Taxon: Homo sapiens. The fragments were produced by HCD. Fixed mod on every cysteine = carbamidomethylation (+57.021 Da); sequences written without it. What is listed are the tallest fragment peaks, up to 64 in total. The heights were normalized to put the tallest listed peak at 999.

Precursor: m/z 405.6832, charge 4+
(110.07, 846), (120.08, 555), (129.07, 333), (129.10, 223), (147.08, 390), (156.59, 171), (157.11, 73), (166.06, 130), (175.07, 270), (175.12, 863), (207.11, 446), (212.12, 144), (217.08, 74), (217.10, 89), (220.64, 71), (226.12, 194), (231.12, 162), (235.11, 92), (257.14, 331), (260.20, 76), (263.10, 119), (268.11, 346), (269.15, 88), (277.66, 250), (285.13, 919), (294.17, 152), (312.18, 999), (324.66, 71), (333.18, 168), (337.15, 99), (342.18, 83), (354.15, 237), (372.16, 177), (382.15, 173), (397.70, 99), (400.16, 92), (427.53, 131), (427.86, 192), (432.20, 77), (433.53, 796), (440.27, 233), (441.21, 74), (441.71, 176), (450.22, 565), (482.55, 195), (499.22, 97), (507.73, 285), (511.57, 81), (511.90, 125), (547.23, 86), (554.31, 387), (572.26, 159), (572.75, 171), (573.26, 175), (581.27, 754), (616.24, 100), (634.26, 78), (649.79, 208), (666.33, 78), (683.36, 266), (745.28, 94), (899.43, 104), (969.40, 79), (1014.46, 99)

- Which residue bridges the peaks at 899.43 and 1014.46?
  Taking the difference yields 115.03, in agreement with aspartate (D), residue mass 115.03.

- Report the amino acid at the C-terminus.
  R, that is, arginine.

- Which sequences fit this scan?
  SSFHFDSEENKHR 99%

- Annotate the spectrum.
  110.07 (Imm-H) | 120.08 (Imm-F) | 147.08 (a2) | 156.59 (y2^2+) | 157.11 (y1-H2O) | 175.07 (b2) | 175.12 (y1) | 207.11 (SF-CO internal) | 217.08 (SE internal) | 217.10 (SF-H2O internal) | 220.64 (y3^2+) | 235.11 (SF internal) | 257.14 (FH-CO internal) | 263.10 (FD internal) | 269.15 (y4-NH3^2+) | 277.66 (y4^2+) | 285.13 (FH internal) | 294.17 (y2-H2O) | 312.18 (y2) | 333.18 (y5-H2O^2+) | 342.18 (y5^2+) | 354.15 (SFH-H2O internal) | 372.16 (SFH internal) | 397.70 (y6-H2O^2+) | 400.16 (HFD internal) | 432.20 (FHF internal) | 433.53 (y10^3+) | 440.27 (y3) | 441.21 (y7-H2O^2+) | 441.71 (y7-NH3^2+) | 450.22 (y7^2+) | 482.55 (y11^3+) | 499.22 (y8-NH3^2+) | 507.73 (y8^2+) | 511.57 (y12^3+) | 511.90 (y12^3+ iso1) | 547.23 (FHFD internal) | 554.31 (y4) | 572.26 (y9-H2O^2+) | 572.75 (y9-NH3^2+) | 573.26 (y9-NH3^2+ iso1) | 581.27 (y9^2+) | 649.79 (y10^2+) | 666.33 (y5-NH3) | 683.36 (y5) | 899.43 (y7) | 1014.46 (y8)

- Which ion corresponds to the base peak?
  m/z 312.18 = y2; the last 2 residues (HR), charge 1+.

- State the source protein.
  Transmembrane 4 L6 family member 20 (TM4SF20, Q53R12), residues 173 to 185.

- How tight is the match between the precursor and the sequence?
  Expected m/z 405.6854; deviation -5.4 ppm.

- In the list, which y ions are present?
  y1, y2, y3, y4, y5, y7, y8, y9, y10, y11 and y12.